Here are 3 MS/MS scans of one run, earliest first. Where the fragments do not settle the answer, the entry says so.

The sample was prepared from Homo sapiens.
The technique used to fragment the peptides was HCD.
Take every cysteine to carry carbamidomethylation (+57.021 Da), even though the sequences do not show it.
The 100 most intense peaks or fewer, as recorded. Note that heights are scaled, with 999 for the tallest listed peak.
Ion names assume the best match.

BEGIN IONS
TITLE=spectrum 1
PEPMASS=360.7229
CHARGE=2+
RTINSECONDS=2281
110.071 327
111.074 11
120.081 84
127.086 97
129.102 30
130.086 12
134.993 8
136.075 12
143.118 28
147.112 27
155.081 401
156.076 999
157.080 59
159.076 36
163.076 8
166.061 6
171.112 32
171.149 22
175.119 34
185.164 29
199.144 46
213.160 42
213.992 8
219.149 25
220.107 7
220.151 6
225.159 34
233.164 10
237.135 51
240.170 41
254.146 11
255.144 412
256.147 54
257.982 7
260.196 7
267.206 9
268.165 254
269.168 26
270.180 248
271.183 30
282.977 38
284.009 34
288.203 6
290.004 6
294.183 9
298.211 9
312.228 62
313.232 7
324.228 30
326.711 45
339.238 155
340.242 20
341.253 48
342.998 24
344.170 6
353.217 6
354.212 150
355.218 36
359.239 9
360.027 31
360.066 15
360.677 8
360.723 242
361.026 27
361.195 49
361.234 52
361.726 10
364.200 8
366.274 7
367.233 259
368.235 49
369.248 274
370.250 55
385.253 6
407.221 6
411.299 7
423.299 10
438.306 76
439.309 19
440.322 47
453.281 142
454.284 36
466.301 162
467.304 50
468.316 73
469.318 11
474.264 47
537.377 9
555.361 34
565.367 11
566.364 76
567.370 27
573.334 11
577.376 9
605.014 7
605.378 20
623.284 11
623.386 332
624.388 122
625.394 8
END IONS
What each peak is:
110.071 imm(H)
111.074 imm(H) iso1
127.086 a(2)
143.118 GL-CO internal
155.081 b(2)
156.076 y(1)
157.080 y(1) iso1
171.112 GL internal
171.149 VV-CO internal
185.164 LV-CO internal
199.144 VV internal
213.160 LV internal
237.135 y(2)-H2O
240.170 a(3)
255.144 y(2)
256.147 y(2) iso1
268.165 b(3)
269.168 b(3) iso1
270.180 GLV internal
271.183 GLV internal iso1
298.211 VVV internal
312.228 LVV internal
313.232 LVV internal iso1
339.238 a(4)
340.242 a(4) iso1
354.212 y(3)
355.218 y(3) iso1
360.723 precursor++
367.233 b(4)
368.235 b(4) iso1
369.248 GLVV internal
370.250 GLVV internal iso1
411.299 LVVV internal
438.306 a(5)
439.309 a(5) iso1
453.281 y(4)
454.284 y(4) iso1
466.301 b(5)
467.304 b(5) iso1
537.377 a(6)
565.367 b(6)
566.364 y(5)
567.370 y(5) iso1
623.386 y(6)
624.388 y(6) iso1
625.394 y(6) iso2
Peptide candidates:
1) PGLVVVH: 99%
Modifications: none
Calculated monoisotopic mass: 719.4330 Da
Matched intensity: 83%
Species: Homo sapiens

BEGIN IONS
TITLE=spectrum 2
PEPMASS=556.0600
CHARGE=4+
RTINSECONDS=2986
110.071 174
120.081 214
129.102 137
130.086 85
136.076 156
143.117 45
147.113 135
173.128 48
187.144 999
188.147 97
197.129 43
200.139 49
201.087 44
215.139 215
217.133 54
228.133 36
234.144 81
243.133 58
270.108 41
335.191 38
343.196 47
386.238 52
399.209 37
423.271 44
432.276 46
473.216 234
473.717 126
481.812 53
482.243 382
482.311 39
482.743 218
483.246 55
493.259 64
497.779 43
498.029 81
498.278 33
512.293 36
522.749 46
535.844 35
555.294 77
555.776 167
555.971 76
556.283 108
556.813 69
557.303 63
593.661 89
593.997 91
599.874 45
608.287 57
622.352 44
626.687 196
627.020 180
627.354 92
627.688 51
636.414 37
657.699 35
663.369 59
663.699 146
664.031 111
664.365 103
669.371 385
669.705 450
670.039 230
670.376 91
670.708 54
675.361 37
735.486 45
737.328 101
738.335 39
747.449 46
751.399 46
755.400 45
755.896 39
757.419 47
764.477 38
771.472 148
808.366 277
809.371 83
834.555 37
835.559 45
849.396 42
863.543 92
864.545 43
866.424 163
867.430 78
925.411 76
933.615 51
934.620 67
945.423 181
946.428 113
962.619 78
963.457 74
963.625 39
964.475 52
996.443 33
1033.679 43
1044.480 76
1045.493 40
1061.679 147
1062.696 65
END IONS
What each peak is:
110.071 imm(H)
129.102 y(1)-H2O
130.086 y(1)-NH3
147.113 y(1)
187.144 a(2)
188.147 a(2) iso1
197.129 b(2)-H2O
200.139 QV-CO internal
201.087 AE internal
215.139 b(2)
228.133 QV internal
234.144 y(2)
335.191 y(3)
343.196 b(3)
473.216 y(9)++
473.717 y(9)++ iso1
493.259 y(5)
522.749 y(10)++
593.661 y(17)+++
593.997 y(17)+++ iso1
608.287 y(6)
626.687 y(18)+++
627.020 y(18)+++ iso1
627.354 y(18)+++ iso2
627.688 y(18)+++ iso3
669.371 y(19)+++
669.705 y(19)+++ iso1
670.039 y(19)+++ iso2
670.376 y(19)+++ iso3
737.328 y(7)
738.335 y(7) iso1
755.400 y(15)++
755.896 y(15)++ iso1
808.366 y(8)
809.371 y(8) iso1
945.423 y(9)
946.428 y(9) iso1
Peptide candidates:
1) TLQVLRPGLVVVHAEDGTTSK selected as M+1: 70%
2) TLQ(deam)VLRPGLVVVHAEDGTTSK: 20%
Species: Homo sapiens

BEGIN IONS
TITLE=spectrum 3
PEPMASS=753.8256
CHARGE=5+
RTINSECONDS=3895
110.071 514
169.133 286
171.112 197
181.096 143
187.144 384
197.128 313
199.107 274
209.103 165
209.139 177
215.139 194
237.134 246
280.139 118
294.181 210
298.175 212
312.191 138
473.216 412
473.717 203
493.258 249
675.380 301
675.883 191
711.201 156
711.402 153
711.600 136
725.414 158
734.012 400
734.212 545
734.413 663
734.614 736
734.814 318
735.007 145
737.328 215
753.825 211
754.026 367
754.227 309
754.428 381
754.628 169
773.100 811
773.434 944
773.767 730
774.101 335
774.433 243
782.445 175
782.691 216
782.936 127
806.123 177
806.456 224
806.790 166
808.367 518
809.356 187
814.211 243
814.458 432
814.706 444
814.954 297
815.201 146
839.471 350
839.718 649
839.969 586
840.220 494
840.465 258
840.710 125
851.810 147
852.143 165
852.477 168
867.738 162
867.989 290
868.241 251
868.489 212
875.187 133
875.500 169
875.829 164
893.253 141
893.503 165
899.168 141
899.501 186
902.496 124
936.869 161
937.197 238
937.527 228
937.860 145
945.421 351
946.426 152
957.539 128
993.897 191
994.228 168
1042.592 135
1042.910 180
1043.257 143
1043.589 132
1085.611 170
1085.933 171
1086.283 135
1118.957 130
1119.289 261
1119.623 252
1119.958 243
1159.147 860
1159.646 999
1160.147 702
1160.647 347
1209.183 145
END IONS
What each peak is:
110.071 imm(H)
169.133 a(2)
197.128 b(2)
280.139 AAH internal
294.181 PTL-H2O internal
298.175 b(3)
312.191 PTL internal
473.216 y(9)++
473.717 y(9)++ iso1
493.258 y(5)
675.380 b(14)++
675.883 b(14)++ iso1
734.012 y(36)^5
734.212 y(36)^5 iso1
734.413 y(36)^5 iso2
734.614 y(36)^5 iso3
737.328 y(7)
753.825 precursor^5
754.026 precursor^5 iso1
754.227 precursor^5 iso2
754.428 precursor^5 iso3
773.100 y(22)+++
773.434 y(22)+++ iso1
773.767 y(22)+++ iso2
774.101 y(22)+++ iso3
806.123 y(23)+++
806.456 y(23)+++ iso1
806.790 y(23)+++ iso2
808.367 y(8)
851.810 y(24)+++
852.143 y(24)+++ iso1
852.477 y(24)+++ iso2
875.500 y(25)+++
875.829 y(25)+++ iso1
899.168 y(26)+++
899.501 y(26)+++ iso1
936.869 y(27)+++
937.197 y(27)+++ iso1
937.527 y(27)+++ iso2
937.860 y(27)+++ iso3
945.421 y(9)
946.426 y(9) iso1
957.539 b(10)
1042.592 y(30)+++
1118.957 y(33)+++
1119.289 y(33)+++ iso1
1119.623 y(33)+++ iso2
1119.958 y(33)+++ iso3
1159.147 y(22)++
1159.646 y(22)++ iso1
1160.147 y(22)++ iso2
1160.647 y(22)++ iso3
Peptide candidates:
1) VPTLTGAFGILAAHVPTLQVLRPGLVVVHAEDGTTSK: 99%
Modifications: none
Calculated monoisotopic mass: 3764.0989 Da
Matched intensity: 61%
Species: Homo sapiens